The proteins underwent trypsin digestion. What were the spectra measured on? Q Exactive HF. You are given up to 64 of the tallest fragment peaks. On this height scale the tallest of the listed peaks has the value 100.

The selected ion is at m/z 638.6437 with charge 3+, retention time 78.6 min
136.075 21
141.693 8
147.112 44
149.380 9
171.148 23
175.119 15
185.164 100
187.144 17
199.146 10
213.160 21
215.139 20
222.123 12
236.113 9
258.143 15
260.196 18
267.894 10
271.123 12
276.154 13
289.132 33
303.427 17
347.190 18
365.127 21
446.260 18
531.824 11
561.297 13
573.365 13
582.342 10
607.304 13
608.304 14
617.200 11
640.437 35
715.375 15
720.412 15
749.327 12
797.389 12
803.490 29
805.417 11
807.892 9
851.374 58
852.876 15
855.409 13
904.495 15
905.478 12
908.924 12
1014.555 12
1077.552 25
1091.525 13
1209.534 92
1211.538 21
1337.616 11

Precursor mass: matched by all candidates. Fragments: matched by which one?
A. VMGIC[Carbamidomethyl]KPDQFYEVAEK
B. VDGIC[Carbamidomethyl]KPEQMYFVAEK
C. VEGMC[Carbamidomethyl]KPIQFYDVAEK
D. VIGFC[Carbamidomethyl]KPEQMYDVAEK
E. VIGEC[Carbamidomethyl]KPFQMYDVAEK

Answer: D

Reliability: confident
Fragment assignments: 147.112 [y(1)]; 276.154 [y(2)]; 347.190 [y(3)]; 446.260 [y(4)]; 561.297 [y(5)]; 1209.534 [y(10)]; 1337.616 [y(11)]; 749.327 [y(12)^2]; 851.374 [y(14)^2]; 213.160 [b(2)]; 258.143 [y(2)-H2O]; 185.164 [a(2)]; 289.132 [int(C[Carbamidomethyl]K)]; 365.127 [int(GFC[Carbamidomethyl])]; 136.075 [immonium Y]